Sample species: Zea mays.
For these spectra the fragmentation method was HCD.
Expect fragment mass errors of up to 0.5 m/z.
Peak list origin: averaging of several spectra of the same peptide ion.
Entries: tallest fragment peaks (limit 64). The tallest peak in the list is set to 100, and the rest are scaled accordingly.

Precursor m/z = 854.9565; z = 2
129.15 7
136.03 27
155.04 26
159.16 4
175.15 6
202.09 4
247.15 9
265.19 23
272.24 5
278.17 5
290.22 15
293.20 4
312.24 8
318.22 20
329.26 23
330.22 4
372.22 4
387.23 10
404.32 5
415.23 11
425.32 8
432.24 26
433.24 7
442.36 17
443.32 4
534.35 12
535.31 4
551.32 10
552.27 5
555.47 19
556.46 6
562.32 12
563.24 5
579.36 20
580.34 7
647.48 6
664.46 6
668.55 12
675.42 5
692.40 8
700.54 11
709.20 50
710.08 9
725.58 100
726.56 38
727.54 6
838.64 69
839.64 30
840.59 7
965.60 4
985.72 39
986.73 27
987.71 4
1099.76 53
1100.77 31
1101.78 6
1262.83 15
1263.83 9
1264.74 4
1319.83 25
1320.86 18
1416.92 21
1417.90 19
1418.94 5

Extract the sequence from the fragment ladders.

In neutral form, the 2+ precursor at m/z 854.9565 has a mass of 1707.898 Da.

We read the y series from the C-terminus, starting from water plus a proton (19.018):
y1 175.15: +156.13 = R
y2 272.24: +97.09 = P
y3 329.26: +57.02 = G
y4 442.36: +113.10 = L/I
y5 555.47: +113.11 = L/I
y6 668.55: +113.08 = L/I
y7 725.58: +57.03 = G
y8 838.64: +113.06 = L/I
y9 985.72: +147.08 = F
y10 1099.76: +114.04 = N
y11 1262.83: +163.07 = Y
y12 1319.83: +57.00 = G
y13 1416.92: +97.09 = P
Spacing between the final y ion and MH+: 291.99 = tentatively E + Y, order unknown

The steps fix (291.99 Da)PGYNFLGLLLGPR, where a mass stands for residues that they leave open. L stands for leucine or isoleucine, which have the same mass.

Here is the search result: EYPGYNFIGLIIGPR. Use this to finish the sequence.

EY accounts for the 291.99 gap (calc. 292.106).
Total: 1707.898 Da calculated, 1707.898 Da from the precursor.

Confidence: very strong
Annotation: y7 = 725.58 | y8 = 838.64 | y10 = 1099.76 | y13^2 = 709.20 | y9 = 985.72 | y7 isotope = 726.56 | y10 isotope = 1100.77 | y8 isotope = 839.64 | Y immonium = 136.03 | y9 isotope = 986.73 | y12 = 1319.83 | a2 = 265.19 | y3 = 329.26 | y13 = 1416.92 | y5 = 555.47 | y13 isotope = 1417.90 | y12 isotope = 1320.86 | y4 = 442.36 | y11 = 1262.83 | y6 = 668.55 | y11 isotope = 1263.83 | y3-17 = 312.24 | y4-17 = 425.32 | y1 = 175.15 | y5 isotope = 556.46 | y2 = 272.24 | b2 = 293.20 | b3-18 = 372.22 | y4 isotope = 443.32